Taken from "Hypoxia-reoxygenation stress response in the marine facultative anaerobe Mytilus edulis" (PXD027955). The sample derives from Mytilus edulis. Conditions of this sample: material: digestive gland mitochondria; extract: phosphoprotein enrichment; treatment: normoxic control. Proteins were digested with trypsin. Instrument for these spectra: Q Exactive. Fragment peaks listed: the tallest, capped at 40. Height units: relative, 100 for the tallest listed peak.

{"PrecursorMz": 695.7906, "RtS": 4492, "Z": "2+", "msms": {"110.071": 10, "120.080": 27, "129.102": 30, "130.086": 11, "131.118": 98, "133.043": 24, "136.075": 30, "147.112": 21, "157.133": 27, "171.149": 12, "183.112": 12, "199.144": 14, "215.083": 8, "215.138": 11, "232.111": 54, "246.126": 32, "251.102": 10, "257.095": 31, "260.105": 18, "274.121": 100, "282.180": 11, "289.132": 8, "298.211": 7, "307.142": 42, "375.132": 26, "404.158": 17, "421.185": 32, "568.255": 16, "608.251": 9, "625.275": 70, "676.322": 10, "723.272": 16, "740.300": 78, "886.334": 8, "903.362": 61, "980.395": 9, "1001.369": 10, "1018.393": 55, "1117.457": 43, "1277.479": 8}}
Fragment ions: 147.112 [y1]; 307.142 [y2]; 421.185 [y3]; 568.255 [y4]; 625.275 [y5]; 740.300 [y6]; 903.362 [y7]; 1018.393 [y8]; 1117.457 [y9]; 1277.479 [y10]; 274.121 [b2]; 129.102 [y1-18]; 130.086 [y1-17]; 289.132 [y2-18]; 404.158 [y3-17]; 608.251 [y5-17]; 723.272 [y6-17]; 886.334 [y7-17]; 1001.369 [y8-17]; 246.126 [a2]; 232.111 [C[Carbamidomethyl]V-28 internal]; 260.105 [C[Carbamidomethyl]V internal]; 375.132 [C[Carbamidomethyl]VD internal]; 120.080 [F immonium]; 133.043 [C(cam) immonium]; 136.075 [Y immonium]
Proposed sequence: LC[Carbamidomethyl]VDYN[Deamidated]GFNC[Carbamidomethyl]K
Assignment confidence: 99%
Share of listed intensity explained: 76% | Bond coverage: 10 of 10 | Order taken from the database: none